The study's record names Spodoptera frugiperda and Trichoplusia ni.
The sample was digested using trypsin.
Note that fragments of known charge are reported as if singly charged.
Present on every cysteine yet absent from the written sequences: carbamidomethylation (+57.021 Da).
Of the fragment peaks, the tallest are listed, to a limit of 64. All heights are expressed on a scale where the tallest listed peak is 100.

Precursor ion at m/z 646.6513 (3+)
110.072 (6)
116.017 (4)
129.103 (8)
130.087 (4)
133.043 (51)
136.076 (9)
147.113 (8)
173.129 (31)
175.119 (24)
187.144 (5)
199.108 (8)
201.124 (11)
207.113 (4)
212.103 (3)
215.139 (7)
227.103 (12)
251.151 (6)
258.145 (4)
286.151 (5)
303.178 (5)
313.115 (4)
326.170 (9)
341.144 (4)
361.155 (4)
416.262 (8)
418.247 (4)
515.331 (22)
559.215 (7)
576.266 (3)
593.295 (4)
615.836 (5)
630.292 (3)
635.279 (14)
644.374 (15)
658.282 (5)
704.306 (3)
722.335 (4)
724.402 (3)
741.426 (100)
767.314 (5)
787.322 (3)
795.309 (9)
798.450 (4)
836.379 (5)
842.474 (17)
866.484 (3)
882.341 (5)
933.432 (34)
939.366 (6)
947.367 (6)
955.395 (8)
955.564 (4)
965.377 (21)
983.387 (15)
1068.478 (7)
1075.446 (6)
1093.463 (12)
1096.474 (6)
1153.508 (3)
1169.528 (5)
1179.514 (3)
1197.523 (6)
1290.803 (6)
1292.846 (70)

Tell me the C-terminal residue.
Arginine (R).

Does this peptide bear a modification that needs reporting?
Nope.

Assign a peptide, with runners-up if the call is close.
AYREDCSTLTPEVIQR
Match probability: 0.99

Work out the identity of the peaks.
y(1) +R = 175.119, y(2) +Q = 303.178, y(3) +I = 416.262, y(4) +V = 515.331, y(5) +E = 644.374, y(6) +P = 741.426, y(7) +T = 842.474, y(8) +L = 955.564, b(5) = 635.279, b(6) +C = 795.309, b(7) +S = 882.341, b(8) +T = 983.387, b(9) +L = 1096.474, b(10) +T = 1197.523, y(2)-17 = 286.151, y(6)-17 = 724.402, b(8)-18 = 965.377, b(10)-18 = 1179.514, a(2) = 207.113, a(6) = 767.314, a(8) = 955.395, a(9) = 1068.478, a(10) = 1169.528, int TL-28 = 187.144, int TP = 199.108, int TL = 215.139, int PE = 227.103, int PEV = 326.170, imm(C(cam)) = 133.043, imm(Y) = 136.076

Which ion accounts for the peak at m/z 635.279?
mz=635.279; ion=b(5); description=the first 5 residues (AYRED), charge 1+

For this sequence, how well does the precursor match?
Theoretical m/z 646.6510; mass error +0.4 ppm.

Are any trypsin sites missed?
1 missed: after R3.